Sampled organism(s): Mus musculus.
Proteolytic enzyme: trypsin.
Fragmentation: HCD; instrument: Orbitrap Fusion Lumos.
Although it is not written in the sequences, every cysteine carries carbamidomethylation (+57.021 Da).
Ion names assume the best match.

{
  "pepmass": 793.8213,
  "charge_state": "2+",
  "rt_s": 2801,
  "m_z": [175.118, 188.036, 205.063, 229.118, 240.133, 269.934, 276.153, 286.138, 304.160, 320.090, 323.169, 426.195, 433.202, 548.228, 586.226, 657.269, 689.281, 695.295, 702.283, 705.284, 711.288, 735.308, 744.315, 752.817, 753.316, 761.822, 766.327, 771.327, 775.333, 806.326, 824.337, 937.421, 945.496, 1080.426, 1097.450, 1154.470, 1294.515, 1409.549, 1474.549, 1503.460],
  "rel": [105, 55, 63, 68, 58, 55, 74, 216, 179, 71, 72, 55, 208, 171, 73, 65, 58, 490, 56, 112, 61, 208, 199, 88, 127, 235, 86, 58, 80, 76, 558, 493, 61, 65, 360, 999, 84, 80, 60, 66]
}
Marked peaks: y1 +R at 175.118 | y2 +E at 304.160 | y3 +E at 433.202 | y4 +D at 548.228 | y5 +F at 695.295 | y6 +E at 824.337 | y7 +L at 937.421 | y8 +C at 1097.450 | y9 +G at 1154.470 | b2 +LD at 229.118 | b3 +G at 286.138 | y6-18 at 806.326 | y8-17 at 1080.426 | y12-64 at 1409.549 | b5-64 at 426.195 | b6-64 at 586.226 | parent-64^2 at 761.822 | internal GM(+15.99) at 205.063 | internal DGM(+15.99) at 320.090
Interpretation: LDGM(+15.99)GCLEFDEER [high]
PTMs: oxidation on M4 | Precursor mass error: -6.8 ppm | Share of listed intensity explained: 72% | Protein match: Core-binding factor subunit beta (Cbfb, Q08024) | Observed mass: 1585.628 Da